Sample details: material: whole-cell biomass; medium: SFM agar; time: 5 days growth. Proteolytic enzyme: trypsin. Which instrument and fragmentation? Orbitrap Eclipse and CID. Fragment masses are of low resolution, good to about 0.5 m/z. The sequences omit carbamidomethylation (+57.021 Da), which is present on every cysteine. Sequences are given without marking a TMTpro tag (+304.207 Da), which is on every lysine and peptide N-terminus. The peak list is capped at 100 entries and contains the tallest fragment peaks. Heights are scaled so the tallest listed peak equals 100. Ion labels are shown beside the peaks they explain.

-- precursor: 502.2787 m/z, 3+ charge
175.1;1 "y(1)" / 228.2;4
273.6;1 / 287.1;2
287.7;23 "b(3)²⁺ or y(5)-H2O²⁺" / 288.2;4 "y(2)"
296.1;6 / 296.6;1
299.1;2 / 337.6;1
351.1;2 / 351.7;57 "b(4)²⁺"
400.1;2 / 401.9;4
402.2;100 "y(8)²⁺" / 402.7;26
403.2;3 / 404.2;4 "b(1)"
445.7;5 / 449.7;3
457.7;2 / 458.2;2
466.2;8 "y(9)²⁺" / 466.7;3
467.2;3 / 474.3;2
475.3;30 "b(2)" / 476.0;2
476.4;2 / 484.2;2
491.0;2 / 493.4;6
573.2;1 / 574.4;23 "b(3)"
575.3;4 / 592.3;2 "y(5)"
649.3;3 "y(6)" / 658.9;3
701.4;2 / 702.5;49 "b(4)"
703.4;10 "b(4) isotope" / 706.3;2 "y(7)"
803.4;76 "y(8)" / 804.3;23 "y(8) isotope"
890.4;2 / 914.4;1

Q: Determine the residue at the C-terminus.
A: It is arginine (R).

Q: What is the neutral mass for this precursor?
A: Neutral mass: 1503.814 Da; formula: (m/z − 1.00728) × 3.

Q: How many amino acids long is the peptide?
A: It has 12 residues.

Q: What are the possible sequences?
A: {"VAVQPGGCSGLR": 0.99}